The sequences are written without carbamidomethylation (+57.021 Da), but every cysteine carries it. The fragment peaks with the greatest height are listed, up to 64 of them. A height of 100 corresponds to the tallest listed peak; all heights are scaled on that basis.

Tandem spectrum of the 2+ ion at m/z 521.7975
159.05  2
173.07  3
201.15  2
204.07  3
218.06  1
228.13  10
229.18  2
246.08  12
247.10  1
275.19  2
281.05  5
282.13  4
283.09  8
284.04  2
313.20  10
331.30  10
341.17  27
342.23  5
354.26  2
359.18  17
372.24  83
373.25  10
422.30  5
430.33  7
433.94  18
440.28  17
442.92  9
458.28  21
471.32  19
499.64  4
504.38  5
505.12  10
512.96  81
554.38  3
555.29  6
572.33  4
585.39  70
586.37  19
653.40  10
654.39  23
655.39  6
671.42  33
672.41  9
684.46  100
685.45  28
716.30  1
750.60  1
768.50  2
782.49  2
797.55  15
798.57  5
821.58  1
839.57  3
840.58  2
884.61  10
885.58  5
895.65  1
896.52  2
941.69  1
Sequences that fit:
* TGSIVNVPAGK [secure]
Modified residues: none; Chemical formula: C45H79N13O15; Theoretical neutral mass: 1041.5819 Da; Mass error: -1.4 ppm; Explained intensity: 90%; Bonds covered: 9 of 10; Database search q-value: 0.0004; Neutral mass: 1041.580 Da; Order not shown by the fragments: T1-G2
Matched peaks: 684.46 is y7, 372.24 is y4, 512.96 is precursor-H2O++, 585.39 is y6, 671.42 is b7, 685.45 is y7 13C, 341.17 is b4-H2O, 654.39 is b7-NH3, 458.28 is b5, 471.32 is y5, 586.37 is y6 13C, 433.94 is y9-H2O++, 359.18 is b4, 440.28 is b5-H2O, 797.55 is y8, 246.08 is b3, 228.13 is b3-H2O, 653.40 is b7-H2O, 331.30 is a4, 884.61 is y9, 373.25 is y4 13C, 672.41 is b7 13C, 442.92 is y9++, 430.33 is a5, 555.29 is b6-NH3, 655.39 is b7-NH3 13C, 885.58 is y9 13C, 798.57 is y8 13C, 572.33 is b6, 554.38 is b6-H2O, 839.57 is b9, 204.07 is y2, 768.50 is b8, 896.52 is b10, 354.26 is y4-H2O, 275.19 is y3

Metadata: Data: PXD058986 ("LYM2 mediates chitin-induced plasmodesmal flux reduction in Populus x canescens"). Sample species: Populus tremula x Populus alba. Experimental condition: strain: INRA 717-1B4; material: leaf; extract: chitin bead affinity pull-down, SDS-PAGE gel slice in-gel tryptic digest. Proteins were subjected to digestion with trypsin. For these measurements the instrument was LTQ Orbitrap Velos. Fragments were measured at unit resolution, so match them within 0.5 m/z.